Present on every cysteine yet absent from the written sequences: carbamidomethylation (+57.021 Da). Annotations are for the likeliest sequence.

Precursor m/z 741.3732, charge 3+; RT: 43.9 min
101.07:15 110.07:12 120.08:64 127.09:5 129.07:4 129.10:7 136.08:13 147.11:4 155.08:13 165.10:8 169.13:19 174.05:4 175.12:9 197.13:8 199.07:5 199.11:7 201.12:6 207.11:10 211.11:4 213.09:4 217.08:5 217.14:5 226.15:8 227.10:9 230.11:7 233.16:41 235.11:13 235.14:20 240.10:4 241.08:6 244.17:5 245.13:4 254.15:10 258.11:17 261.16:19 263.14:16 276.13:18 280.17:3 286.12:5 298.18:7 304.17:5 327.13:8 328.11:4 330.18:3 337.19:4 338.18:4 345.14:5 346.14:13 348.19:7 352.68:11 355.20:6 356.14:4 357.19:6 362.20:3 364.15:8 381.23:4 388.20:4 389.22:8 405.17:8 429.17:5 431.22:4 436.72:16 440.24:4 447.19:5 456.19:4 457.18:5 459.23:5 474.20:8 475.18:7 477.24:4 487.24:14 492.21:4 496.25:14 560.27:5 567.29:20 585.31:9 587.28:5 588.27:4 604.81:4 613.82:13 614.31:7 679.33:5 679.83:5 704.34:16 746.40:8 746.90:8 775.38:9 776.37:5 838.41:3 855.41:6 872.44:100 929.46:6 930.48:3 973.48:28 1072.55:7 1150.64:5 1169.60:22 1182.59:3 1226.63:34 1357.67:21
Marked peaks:
101.07	imm Q
110.07	imm H
120.08	imm F
127.09	int. GP-28
129.07	int. AG
136.08	imm Y
155.08	int. GP
169.13	int. PV-28
175.12	y1
197.13	int. PV
199.07	int. ES-18
199.11	int. TP
201.12	int. VT
207.11	int. SF-28
217.08	int. ES
217.14	int. IM-28
230.11	int. AGT
233.16	a2
235.11	int. SF
240.10	int. QE-18
245.13	int. IM
254.15	int. GPV
258.11	int. QE
261.16	b2
276.13	int. FQ
280.17	int. PVT-18
286.12	int. MGP
298.18	int. PVT
327.13	int. QES-18
330.18	int. SFI-18
338.18	y2
345.14	int. QES
346.14	int. ESF-18
348.19	int. SFI
352.68	y6^2
355.20	int. GPVT
364.15	int. ESF
388.20	y7^2
389.22	b3
405.17	int. FQE
436.72	y8^2
477.24	int. ESFI
487.24	y9^2
492.21	int. FQES
496.25	y4
567.29	y5
585.31	y11^2
587.28	b5-18
588.27	b5-17
604.81	y12-18^2
613.82	y12^2
679.33	y13^2
679.83	y13^2 isotope
704.34	y6
775.38	y7
855.41	y8-17
872.44	y8
973.48	y9
1072.55	y10
1169.60	y11
1226.63	y12
1357.67	y13
Assignment: IFQESFIMGPVTPAHAGTYR
Conf.: 99%
Chemical formula: C102H152N26O28S; Calculated mass: 2221.0990 Da; Precursor error: -0.6 ppm; Cleavages seen: 14 of 19; Observed mass: 2221.098 Da

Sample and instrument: Recorded for this sample: run type: standard. Peptides were fragmented with HCD. Source: synthetic peptides.